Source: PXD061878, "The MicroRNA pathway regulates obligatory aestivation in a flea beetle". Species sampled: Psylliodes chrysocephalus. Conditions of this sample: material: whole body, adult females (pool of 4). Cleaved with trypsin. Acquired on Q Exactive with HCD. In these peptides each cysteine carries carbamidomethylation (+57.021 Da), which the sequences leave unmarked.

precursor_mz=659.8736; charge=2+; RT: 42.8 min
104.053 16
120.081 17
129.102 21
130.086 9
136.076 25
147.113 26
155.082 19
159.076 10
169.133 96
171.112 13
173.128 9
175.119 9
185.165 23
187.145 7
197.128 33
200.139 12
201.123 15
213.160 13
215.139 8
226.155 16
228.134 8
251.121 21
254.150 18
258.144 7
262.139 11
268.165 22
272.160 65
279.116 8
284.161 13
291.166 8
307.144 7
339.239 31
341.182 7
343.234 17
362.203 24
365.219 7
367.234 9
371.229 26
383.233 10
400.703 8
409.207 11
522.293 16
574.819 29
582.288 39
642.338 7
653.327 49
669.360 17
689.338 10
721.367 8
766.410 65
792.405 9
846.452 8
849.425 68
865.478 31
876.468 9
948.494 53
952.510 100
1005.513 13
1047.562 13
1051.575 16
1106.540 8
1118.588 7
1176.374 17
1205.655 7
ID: LGPVSVIAGYSQK (99%)
Elemental formula: C60H99N15O18
Calculated monoisotopic mass: 1317.7293 Da
Error: +2.6 ppm
Matched intensity: 44%
Backbone bonds with an ion: 10 of 12
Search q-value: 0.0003
Protein: Apolipophorin (PSYICH_LOCUS3168, A0A9P0CET2)
Residues: 1765-1777
Taxon: Psylliodes chrysocephalus
Residues whose order the peaks leave open: G9-Y10, S11-Q12
Peak annotations:
y1-H2O 129.102
y1-NH3 130.086
Y immonium 136.076
y1 147.113
b2 171.112
internal GPV 254.150
y2-NH3 258.144
b3 268.165
internal PVS 284.161
a4 339.239
internal GPVS 341.182
y3 362.203
b4 367.234
internal SVIA 371.229
y11(2+) 574.819
y5 582.288
y6 653.327
y7 766.410
y8 865.478
y9 952.510
y10 1051.575
y12 1205.655